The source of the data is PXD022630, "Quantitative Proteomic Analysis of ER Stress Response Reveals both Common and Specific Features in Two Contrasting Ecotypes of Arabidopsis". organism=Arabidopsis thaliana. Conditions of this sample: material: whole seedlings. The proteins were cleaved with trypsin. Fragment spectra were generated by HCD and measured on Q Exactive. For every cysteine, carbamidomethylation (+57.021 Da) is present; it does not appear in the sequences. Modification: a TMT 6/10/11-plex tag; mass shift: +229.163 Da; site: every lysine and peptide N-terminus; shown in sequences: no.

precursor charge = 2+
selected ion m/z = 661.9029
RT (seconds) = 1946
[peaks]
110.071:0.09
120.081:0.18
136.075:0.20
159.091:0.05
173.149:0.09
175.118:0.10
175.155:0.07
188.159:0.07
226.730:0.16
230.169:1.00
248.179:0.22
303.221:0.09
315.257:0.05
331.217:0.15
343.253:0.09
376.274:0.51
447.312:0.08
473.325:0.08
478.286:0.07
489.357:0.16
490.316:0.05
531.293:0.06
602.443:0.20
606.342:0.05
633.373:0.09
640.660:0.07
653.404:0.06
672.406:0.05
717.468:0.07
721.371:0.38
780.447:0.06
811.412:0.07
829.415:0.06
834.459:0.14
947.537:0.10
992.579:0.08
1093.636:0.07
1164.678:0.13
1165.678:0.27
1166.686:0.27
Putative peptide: TFQDLLK (99%)
PTMs: only the fixed ones
Molecular formula: C56[13C]8H105N11[15N]2O16
Error: -7.5 ppm
Share of listed intensity explained: 53%
Neutral mass: 1321.791 Da
Stretches of unproven order: none
Labelled peaks: {"y1": 376.274, "y2": 489.357, "y3": 602.443, "y4": 717.468, "b1": 331.217, "b2": 478.286, "b3": 606.342, "b4": 721.371, "b5": 834.459, "b6": 947.537, "a1": 303.221, "imm. F": 120.081, "cleaved tag": 230.169}